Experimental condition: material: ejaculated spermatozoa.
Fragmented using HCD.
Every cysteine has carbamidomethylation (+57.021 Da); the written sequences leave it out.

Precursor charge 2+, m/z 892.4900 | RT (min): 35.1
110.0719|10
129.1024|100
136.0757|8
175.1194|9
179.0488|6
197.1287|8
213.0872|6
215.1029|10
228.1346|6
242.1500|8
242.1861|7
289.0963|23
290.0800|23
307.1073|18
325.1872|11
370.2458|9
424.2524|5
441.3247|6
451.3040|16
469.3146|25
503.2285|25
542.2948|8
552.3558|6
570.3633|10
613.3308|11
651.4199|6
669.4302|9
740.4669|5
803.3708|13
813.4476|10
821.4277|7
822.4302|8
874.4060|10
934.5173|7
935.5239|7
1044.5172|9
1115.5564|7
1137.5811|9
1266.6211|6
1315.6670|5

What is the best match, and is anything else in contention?
1) AGIKVTVAGLAGKDPVQC (prob. 99%)

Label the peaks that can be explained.
- 179.05: y1
- 197.13: PV internal
- 213.09: DP internal
- 228.13: VQ internal
- 242.15: b3
- 242.19: IK internal
- 289.10: y2-H2O
- 290.08: y2-NH3
- 307.11: y2
- 325.19: PVQ internal
- 370.25: b4
- 451.30: b5-H2O
- 469.31: b5
- 503.23: y4
- 552.36: b6-H2O
- 570.36: b6
- 651.42: b7-H2O
- 669.43: b7
- 740.47: b8
- 803.37: y7
- 874.41: y8
- 1044.52: y10
- 1115.56: y11
- 1315.67: y13

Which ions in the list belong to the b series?
b3, b4, b5, b6, b7 and b8.

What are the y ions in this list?
y1, y2, y4, y7, y8, y10, y11 and y13.